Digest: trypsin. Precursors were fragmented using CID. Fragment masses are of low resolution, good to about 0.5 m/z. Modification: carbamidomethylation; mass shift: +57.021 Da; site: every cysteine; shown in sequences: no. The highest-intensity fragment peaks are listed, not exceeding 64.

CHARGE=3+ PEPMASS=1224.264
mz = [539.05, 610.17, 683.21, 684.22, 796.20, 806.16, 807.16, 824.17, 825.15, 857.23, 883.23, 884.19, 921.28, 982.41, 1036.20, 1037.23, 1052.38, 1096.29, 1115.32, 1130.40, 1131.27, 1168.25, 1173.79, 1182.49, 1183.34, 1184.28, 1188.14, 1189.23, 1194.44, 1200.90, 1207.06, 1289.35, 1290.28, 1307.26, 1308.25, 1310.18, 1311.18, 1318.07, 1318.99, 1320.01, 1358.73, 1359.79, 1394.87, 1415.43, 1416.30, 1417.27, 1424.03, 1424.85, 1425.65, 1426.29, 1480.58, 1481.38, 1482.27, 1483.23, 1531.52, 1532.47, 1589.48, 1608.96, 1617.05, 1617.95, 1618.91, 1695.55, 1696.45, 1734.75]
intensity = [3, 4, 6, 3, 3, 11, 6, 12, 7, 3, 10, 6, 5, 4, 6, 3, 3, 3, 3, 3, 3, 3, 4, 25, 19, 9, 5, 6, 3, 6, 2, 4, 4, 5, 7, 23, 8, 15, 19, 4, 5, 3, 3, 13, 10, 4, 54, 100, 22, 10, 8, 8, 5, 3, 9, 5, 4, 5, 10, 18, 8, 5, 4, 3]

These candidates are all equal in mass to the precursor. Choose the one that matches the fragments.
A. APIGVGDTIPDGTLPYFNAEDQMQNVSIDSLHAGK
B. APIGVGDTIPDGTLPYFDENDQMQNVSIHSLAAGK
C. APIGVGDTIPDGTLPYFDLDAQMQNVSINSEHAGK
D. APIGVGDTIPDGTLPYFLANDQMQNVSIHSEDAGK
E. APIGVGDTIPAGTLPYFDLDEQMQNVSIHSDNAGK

(B)
b and y ions matched in the spectrum: 16 for A, 22 for B, 17 for C, 17 for D and 10 for E.

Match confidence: 99%
Interpreted peaks: [(610.17, "b(7)"), (683.21, "y(7)"), (684.22, "y(7) isotope"), (796.20, "y(8)"), (806.16, "b(9)-H2O"), (807.16, "b(9)-H2O isotope"), (824.17, "b(9)"), (825.15, "b(9) isotope"), (883.23, "y(9)"), (884.19, "y(9) isotope"), (982.41, "y(10)"), (1036.20, "b(11)"), (1037.23, "b(11) isotope"), (1052.38, "y(19)++"), (1096.29, "y(11)"), (1182.49, "y(21)++"), (1194.44, "b(13)"), (1318.07, "y(24)++"), (1415.43, "y(26)-NH3++ or y(26)-H2O++"), (1424.03, "y(26)++"), (1480.58, "y(27)++"), (1531.52, "y(28)++"), (1617.05, "y(30)++")]